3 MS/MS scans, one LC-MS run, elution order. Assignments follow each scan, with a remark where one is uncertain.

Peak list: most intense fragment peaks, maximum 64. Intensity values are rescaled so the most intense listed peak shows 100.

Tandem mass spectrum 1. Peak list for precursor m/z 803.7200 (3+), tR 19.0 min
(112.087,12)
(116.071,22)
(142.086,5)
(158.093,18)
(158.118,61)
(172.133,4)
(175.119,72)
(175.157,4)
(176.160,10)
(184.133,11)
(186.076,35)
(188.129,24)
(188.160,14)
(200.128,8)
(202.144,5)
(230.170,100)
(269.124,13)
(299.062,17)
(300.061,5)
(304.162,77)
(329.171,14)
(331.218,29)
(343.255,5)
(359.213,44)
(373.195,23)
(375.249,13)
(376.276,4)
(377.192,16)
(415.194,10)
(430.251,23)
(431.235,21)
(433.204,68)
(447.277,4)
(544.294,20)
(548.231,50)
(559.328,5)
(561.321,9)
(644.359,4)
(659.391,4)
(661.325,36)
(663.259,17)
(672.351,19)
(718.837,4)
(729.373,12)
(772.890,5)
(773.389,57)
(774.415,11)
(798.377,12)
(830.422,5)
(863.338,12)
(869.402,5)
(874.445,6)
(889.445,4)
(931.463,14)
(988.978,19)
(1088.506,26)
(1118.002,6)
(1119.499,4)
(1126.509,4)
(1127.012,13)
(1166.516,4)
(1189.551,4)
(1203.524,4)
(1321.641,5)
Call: [TMT6plex]-EANQGTE[Methyl]DTK[TMT6plex]AEDDEER
Chance of being right: 85%
Alternatives: none
Matched intensity: 60%; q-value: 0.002; Protein match: Kelch-like protein 40 (Klhl40, Q9D783); Neutral mass: 2408.138 Da
Fragment assignments: 112.087 immonium R-NH3 | 158.093 y1-NH3 | 175.119 y1 | 230.170 whole tag | 304.162 y2 | 331.218 a1 | 359.213 b1 | 415.194 y3-H2O | 430.251 b2 | 433.204 y3 | 544.294 b3 | 548.231 y4 | 644.359 a4 | 659.391 internal TK[TMT6plex]AE | 661.325 y9(2+) | 663.259 y5 | 672.351 b4 | 718.837 y10(2+) | 729.373 b5 | 830.422 b6 | 863.338 y7 | 869.402 y13(2+) | 931.463 b13(2+) | 988.978 b14(2+) | 1088.506 b8 | 1189.551 b9 | 1321.641 y9

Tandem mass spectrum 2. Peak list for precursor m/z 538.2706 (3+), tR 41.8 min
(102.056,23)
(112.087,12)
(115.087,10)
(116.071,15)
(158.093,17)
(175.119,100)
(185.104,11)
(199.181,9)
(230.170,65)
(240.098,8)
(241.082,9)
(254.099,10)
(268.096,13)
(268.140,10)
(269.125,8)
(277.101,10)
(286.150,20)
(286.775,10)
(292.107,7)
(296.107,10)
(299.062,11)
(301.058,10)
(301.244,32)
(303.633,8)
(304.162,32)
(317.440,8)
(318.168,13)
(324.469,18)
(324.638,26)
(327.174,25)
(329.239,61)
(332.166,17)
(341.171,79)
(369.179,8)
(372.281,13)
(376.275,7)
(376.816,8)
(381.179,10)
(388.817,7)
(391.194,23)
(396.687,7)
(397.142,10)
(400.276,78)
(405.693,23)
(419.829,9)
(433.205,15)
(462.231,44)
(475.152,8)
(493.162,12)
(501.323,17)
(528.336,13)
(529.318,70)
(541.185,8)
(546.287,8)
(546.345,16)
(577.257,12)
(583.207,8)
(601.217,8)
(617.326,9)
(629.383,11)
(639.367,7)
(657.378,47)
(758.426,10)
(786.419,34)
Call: unassigned
Neutral mass: 1611.790 Da

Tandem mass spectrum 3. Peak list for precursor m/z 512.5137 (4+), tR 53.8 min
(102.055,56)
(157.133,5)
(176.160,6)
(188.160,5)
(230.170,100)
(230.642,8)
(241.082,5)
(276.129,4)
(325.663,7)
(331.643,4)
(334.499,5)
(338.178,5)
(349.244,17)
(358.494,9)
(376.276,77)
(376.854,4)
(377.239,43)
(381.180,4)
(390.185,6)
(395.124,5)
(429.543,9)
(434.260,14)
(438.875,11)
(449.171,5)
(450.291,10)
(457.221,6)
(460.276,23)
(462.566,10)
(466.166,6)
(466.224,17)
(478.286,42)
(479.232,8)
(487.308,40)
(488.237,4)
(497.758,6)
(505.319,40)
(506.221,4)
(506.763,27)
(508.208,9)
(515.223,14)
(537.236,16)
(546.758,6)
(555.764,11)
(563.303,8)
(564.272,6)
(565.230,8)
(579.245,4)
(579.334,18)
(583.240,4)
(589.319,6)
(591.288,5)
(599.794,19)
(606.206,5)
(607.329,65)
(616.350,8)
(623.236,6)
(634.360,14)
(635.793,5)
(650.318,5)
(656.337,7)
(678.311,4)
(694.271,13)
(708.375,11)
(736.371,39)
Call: [TMT6plex]-FTEELADLQVEEK[TMT6plex] + a calcium ion in place of two protons (+37.947 Da) (site open)
Chance of being right: 90%
Alternatives: none
Protein match: Obscurin (Obscn, A2AAJ9); Neutral mass: 2046.026 Da
Fragment assignments: 102.055 immonium E | 230.170 whole tag | 349.244 a1 | 376.276 y1 | 377.239 b1 | 395.124 internal D[Cation:Ca]LQ | 450.291 a2 | 460.276 b2-H2O | 478.286 b2 | 487.308 y2-H2O | 505.319 y2 | 555.764 y7-NH3(2+) | 564.272 y7(2+) | 579.334 a3 | 589.319 b3-H2O | 599.794 y8(2+) | 607.329 b3 | 616.350 y3-H2O | 634.360 y3 | 656.337 y9(2+) | 708.375 a4 | 736.371 b4

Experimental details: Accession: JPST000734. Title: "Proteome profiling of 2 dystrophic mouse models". The sample was prepared from Mus musculus. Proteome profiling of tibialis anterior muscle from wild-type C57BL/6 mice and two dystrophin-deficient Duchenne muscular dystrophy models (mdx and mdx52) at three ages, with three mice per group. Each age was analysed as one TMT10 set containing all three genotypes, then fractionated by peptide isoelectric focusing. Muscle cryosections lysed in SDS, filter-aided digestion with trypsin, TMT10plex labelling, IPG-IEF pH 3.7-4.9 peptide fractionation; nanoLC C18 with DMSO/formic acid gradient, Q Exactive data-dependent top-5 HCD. Sample conditions: strain: C57BL/6 background; material: tibialis anterior muscle; health: mixed: healthy and Duchenne muscular dystrophy models; time: 80 weeks of age; multiplexed genotypes: wild type, mdx, mdx52 (3 mice each); fraction: IEF fraction 15. The digestion used trypsin. Recorded with HCD fragmentation (instrument: Q Exactive).